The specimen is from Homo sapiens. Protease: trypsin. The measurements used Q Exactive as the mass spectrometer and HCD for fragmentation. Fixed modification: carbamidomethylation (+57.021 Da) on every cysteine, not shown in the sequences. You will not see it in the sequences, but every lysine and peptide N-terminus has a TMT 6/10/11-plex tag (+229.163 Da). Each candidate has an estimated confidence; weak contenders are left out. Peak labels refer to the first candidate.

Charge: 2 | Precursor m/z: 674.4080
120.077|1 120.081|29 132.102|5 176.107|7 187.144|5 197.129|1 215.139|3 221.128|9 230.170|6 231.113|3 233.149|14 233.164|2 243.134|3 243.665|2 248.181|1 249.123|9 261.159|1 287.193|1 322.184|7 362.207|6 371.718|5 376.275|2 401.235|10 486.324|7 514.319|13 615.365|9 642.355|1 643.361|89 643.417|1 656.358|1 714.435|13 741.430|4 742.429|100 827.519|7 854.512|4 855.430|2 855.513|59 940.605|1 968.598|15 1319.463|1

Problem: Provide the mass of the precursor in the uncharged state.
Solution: Computed: 1346.801 Da. Method: (m/z − 1.00728) × 2.

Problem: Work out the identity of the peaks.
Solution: y1 132.10, y2 233.15, b1 287.19, b2 401.24, b3 514.32, b4 643.36, b5 742.43, b6 855.51, b7 968.60, y2-H2O 215.14, y3-H2O 362.21, a3 486.32, a4 615.37, a5 714.44, a6 827.52, a7 940.61, int FT-CO 221.13, int FT-H2O 231.11, int LF-CO 233.16, int LE 243.13, int FT 249.12, int LF 261.16, immonium F 120.08, intact tag 230.17

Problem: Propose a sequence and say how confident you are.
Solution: GNLEVLLFTI
Conf.: near certain
Competing matches: none found

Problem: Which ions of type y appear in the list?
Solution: y1 and y2.

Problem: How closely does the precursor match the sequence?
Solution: The m/z should be 674.4079 in theory, so the error is +0.2 ppm.

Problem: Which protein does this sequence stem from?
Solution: Spectrin beta chain, erythrocytic (SPTB, P11277), residues 360 to 369; it is shared, with other genes numbering 2.

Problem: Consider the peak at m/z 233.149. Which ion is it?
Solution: Ion: y2. m/z: 233.149. Corresponds to the last 2 residues (TI), charge 1+.